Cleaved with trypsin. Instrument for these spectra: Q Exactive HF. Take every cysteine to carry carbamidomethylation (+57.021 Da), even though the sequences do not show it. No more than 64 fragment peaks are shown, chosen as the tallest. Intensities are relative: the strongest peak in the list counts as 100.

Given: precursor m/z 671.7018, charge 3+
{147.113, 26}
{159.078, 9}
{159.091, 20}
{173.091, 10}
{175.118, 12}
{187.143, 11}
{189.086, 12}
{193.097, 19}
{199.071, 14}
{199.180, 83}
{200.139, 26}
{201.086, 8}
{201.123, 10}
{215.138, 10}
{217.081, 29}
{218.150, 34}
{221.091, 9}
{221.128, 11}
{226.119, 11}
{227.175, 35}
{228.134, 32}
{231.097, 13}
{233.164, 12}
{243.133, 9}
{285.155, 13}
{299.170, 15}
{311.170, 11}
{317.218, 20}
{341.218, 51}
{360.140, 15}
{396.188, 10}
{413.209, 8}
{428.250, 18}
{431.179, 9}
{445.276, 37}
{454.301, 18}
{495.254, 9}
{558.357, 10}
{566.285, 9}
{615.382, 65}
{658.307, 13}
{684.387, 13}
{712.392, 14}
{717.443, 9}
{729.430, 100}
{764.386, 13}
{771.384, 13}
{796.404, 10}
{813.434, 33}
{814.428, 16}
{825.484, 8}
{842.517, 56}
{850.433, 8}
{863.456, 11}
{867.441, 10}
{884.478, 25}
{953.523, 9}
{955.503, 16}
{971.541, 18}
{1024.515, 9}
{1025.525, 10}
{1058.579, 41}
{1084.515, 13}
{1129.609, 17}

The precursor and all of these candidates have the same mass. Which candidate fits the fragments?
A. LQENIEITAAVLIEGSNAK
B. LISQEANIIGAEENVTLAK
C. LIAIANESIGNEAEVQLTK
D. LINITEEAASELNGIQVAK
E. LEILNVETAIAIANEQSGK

Chosen: D (LINITEEAASELNGIQVAK).

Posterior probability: 99%
Ions assigned:
mz,ion
147.113,y1
159.078,int(AS)
173.091,int(EA-CO)
187.143,int(IT-CO)
189.086,int(SE-CO)
199.071,int(SE-H2O)
199.180,a2
200.139,y2-H2O
201.086,int(EA)
201.123,y2-NH3
215.138,int(IT)
217.081,int(SE)
218.150,y2
227.175,b2
228.134,int(IN)
231.097,int(TE)
243.133,int(EL)
285.155,int(LNG)
299.170,int(GIQ)
317.218,y3
341.218,b3
360.140,int(TEE)
428.250,y4-NH3
431.179,int(TEEA)
445.276,y4
454.301,b4
558.357,y5
615.382,y6
684.387,b6
712.392,y7-NH3
729.430,y7
771.384,y15-H2O++
796.404,b7-NH3
813.434,b7
825.484,y8-NH3
842.517,y8
867.441,b8-NH3
884.478,b8
953.523,y9-H2O
955.503,b9
971.541,y9
1024.515,b10-H2O
1025.525,b10-NH3
1058.579,y10
1129.609,y11